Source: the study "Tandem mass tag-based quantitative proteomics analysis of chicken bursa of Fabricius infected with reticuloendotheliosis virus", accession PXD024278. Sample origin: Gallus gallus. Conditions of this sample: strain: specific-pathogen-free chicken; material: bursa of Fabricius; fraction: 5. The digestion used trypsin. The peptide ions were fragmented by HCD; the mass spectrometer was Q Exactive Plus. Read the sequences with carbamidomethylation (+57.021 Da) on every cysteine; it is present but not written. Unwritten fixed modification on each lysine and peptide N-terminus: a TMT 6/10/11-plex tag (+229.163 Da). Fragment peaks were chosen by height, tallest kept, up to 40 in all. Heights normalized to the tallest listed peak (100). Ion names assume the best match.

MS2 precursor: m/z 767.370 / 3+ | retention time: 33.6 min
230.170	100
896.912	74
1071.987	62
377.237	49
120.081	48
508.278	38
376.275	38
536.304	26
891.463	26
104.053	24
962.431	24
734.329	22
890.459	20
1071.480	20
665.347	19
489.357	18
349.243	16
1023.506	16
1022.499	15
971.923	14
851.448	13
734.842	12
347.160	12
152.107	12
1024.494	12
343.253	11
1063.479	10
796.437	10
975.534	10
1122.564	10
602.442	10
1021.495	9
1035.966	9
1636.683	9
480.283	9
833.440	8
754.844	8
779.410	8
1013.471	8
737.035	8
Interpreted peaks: none made
Possible sequences: not identified